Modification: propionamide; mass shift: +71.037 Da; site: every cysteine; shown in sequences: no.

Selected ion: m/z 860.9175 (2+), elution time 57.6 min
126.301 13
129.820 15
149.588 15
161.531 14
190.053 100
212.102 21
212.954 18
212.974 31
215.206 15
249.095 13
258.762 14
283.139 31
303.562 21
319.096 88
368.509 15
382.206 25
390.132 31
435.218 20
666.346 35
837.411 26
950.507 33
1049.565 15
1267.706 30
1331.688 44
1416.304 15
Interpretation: [Acetyl]-M[Oxidation]EAPNAVLVM[Oxidation]GVSGSGK
Est. probability: 90%
Also possible: none found
Mods: acetylation on the N-terminus, oxidation on M1 and oxidation on M10 | Theoretical neutral mass: 1719.8172 Da | Explained intensity: 67% | Cleavages seen: 7 of 16 | Protein's organism: Bos taurus | Measured neutral mass: 1719.820 Da | Residues whose order the peaks leave open: P4-A6, V9-V12, S13-K17
Peaks accounted for:
126.301 13 ?
129.820 15 ?
149.588 15 ?
161.531 14 ?
190.053 100 b1
212.102 21 PN internal
212.954 18 ?
212.974 31 ?
215.206 15 ?
249.095 13 ?
258.762 14 ?
283.139 31 APN internal
303.562 21 ?
319.096 88 b2
368.509 15 ?
382.206 25 PNAV internal
390.132 31 b3
435.218 20 y5
666.346 35 y14(2+)
837.411 26 y9
950.507 33 y10
1049.565 15 y11
1267.706 30 ?
1331.688 44 y14
1416.304 15 ?

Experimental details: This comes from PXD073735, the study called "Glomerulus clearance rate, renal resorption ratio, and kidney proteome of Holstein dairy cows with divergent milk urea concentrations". Material from Bos taurus was analysed. Sample conditions: strain: German Holstein; material: kidney cortex and medulla; medium: total mixed ration, 15% crude protein. The digestion used trypsin. Acquisition was done on Q Exactive HF.